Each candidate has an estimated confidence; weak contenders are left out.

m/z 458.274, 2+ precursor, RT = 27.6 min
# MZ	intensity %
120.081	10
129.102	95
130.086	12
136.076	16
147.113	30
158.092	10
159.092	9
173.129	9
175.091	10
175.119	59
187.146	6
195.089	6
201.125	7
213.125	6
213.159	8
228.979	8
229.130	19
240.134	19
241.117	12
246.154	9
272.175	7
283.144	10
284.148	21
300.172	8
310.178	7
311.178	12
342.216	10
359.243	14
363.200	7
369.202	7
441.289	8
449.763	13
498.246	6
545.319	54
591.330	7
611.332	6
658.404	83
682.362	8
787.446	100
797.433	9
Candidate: KEIWLAR
P(correct): 99%
Chemical formula: C43H70N12O10
Monoisotopic mass: 914.5338 Da
Intensity explained: 56%
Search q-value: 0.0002
Neutral mass: 914.533 Da
Residues the ladder does not order: none
Explained peaks:
787.446 y6+
658.404 y5+
175.119 y1+
545.319 y4+
229.130 y2-NH3+
240.134 b2-H2O+
359.243 y3+
449.763 parent-NH3++
241.117 b2-NH3+
158.092 y1-NH3+
342.216 y3-NH3+
159.092 immonium W
246.154 y2+
300.172 internal-IW
272.175 internal-IW-CO

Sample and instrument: Sample conditions: organism: Metallosphaera javensis; material: whole cells; treatment: none (host monoculture). Proteins were subjected to digestion with trypsin. Acquisition details: instrument Orbitrap Exploris 480, fragmentation HCD.